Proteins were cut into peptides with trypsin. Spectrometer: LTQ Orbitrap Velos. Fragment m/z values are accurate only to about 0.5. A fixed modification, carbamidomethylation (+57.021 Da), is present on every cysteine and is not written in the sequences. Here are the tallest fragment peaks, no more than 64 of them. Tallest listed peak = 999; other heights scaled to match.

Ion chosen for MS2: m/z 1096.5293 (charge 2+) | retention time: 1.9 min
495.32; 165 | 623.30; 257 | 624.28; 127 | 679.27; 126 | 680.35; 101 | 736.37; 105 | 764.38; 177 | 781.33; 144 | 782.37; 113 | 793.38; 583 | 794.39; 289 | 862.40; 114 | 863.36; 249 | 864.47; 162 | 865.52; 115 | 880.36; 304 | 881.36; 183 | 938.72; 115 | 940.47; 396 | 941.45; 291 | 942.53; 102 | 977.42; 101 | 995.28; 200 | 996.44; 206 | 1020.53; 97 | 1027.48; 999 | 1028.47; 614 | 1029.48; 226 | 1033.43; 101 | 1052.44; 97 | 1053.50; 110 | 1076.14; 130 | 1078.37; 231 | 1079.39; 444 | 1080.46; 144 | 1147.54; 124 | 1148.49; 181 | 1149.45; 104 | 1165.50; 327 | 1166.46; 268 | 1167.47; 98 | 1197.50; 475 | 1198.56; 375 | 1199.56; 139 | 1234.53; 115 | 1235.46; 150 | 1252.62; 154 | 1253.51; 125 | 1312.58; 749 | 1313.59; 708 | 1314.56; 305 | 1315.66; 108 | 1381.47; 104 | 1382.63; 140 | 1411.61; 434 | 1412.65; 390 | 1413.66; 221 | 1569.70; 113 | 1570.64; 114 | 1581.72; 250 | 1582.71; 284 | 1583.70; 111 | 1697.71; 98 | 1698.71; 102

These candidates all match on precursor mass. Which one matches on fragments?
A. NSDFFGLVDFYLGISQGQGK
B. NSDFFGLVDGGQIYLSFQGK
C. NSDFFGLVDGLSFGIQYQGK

C, NSDFFGLVDGLSFGIQYQGK.

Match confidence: 99%
Marked peaks:
| m/z | ion |
|---|---|
| 495.32 | y4 |
| 623.30 | y5 |
| 736.37 | y6 |
| 793.38 | y7 |
| 940.47 | y8 |
| 1027.48 | y9 |
| 1197.50 | y11 |
| 1312.58 | y12 |
| 1411.61 | y13 |
| 1581.72 | y15 |
| 938.72 | y17++ |
| 781.33 | b7 |
| 880.36 | b8 |
| 995.28 | b9 |
| 1052.44 | b10 |
| 1165.50 | b11 |
| 1252.62 | b12 |
| 1569.70 | b15 |
| 1697.71 | b16 |
| 764.38 | b7-NH3 |
| 862.40 | b8-H2O |
| 863.36 | b8-NH3 |
| 977.42 | b9-H2O |
| 1147.54 | b11-H2O |
| 1148.49 | b11-NH3 |
| 1234.53 | b12-H2O |
| 1235.46 | b12-NH3 |
| 1382.63 | b13-NH3 |
| 624.28 | y5 iso1 |
| 794.39 | y7 iso1 |
| 864.47 | b8-NH3 iso1 |
| 881.36 | b8 iso1 |
| 941.45 | y8 iso1 |
| 1028.47 | y9 iso1 |
| 1149.45 | b11-NH3 iso1 |
| 1166.46 | b11 iso1 |
| 1198.56 | y11 iso1 |
| 1253.51 | b12 iso1 |
| 1313.59 | y12 iso1 |
| 1412.65 | y13 iso1 |
| 1570.64 | b15 iso1 |
| 1582.71 | y15 iso1 |
| 1698.71 | b16 iso1 |